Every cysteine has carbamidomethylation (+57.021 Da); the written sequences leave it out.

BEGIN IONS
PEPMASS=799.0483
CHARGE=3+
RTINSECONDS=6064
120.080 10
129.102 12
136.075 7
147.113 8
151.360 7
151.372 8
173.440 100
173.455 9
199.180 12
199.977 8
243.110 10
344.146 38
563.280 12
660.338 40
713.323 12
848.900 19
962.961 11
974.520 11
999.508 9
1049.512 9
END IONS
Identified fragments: 147.113 is y1 +K | 563.280 is y5 | 660.338 is y6 +P | 713.323 is y12++ | 848.900 is y15++ +SLA | 344.146 is b3 +LDD | 129.102 is y1-H2O | 243.110 is int(NQ) | 120.080 is immonium F | 136.075 is immonium Y
ID: LDDLNQSLADYCAQKPPN[Deamidated]GFK 85%
Bonds covered: 6 of 20 | Protein: Tudor domain-containing protein 1 (Tdrd1, Q99MV1) | Residues: 736-756 | Protein's organism: Mus musculus | Residues whose order the peaks leave open: L1-D3, L4-Q6, S7-A9, D10-K15, P17-F20

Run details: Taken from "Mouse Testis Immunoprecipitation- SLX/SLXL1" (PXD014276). Sample origin: Mus musculus. Conditions of this sample: material: testis lysate; treatment: SLX/SLXL1 antibody immunoprecipitation. Enzymatic digestion was performed using trypsin. Fragmentation method: HCD.